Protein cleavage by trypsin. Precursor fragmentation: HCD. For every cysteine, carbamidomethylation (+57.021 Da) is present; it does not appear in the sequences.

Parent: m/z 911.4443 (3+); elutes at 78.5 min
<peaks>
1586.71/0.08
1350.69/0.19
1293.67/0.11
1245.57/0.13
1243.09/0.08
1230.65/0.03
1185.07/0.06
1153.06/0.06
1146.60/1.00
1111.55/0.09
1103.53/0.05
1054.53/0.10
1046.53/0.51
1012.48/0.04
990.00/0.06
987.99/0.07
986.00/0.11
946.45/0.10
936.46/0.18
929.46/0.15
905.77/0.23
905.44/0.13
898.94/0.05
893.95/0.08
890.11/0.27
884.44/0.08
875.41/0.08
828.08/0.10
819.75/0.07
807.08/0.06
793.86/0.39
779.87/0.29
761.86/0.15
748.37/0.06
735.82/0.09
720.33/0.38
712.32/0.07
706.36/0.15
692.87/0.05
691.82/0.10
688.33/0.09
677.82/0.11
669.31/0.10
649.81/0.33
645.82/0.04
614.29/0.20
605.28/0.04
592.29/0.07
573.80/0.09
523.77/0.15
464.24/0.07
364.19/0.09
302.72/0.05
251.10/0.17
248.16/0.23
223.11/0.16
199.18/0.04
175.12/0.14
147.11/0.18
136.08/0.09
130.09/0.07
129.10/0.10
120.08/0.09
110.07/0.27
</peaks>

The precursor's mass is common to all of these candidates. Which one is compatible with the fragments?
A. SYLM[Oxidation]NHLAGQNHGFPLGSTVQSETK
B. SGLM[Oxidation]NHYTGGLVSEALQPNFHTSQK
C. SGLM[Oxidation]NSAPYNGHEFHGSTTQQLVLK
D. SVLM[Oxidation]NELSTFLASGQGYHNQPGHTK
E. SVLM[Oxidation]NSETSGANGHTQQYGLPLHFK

Answer: A, SYLM[Oxidation]NHLAGQNHGFPLGSTVQSETK. Matched fragment ions of the b and y series: 26 for A, 2 for B, 1 for C, 3 for D and 3 for E.

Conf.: 99%
Explained peaks: imm. H = 110.07 | imm. F = 120.08 | y_1-H2O = 129.10 | y_1-NH3 = 130.09 | imm. Y = 136.08 | y_1 = 147.11 | a_2 = 223.11 | y_2 = 248.16 | b_2 = 251.10 | b_3 = 364.19 | y_4 = 464.24 | y_11^2 = 573.80 | y_5 = 592.29 | b_12^2 = 691.82 | b_13^2 = 720.33 | b_14^2 = 793.86 | y_23^3 = 828.08 | b_7 = 875.41 | prec-CH4SO^3 = 890.11 | y_17^2 = 893.95 | b_16^2 = 898.94 | prec-H2O^3 = 905.44 | prec-NH3^3 = 905.77 | y_18^2 = 929.46 | y_9 = 936.46 | b_8 = 946.45 | y_19^2 = 986.00 | b_19-H2O^2 = 1012.48 | y_20^2 = 1054.53 | y_21^2 = 1111.55 | y_11 = 1146.60 | y_22-CH4SO^2 = 1153.06 | y_22^2 = 1185.07 | b_23^2 = 1243.09 | b_11 = 1245.57 | y_12 = 1293.67 | y_13 = 1350.69 | b_14 = 1586.71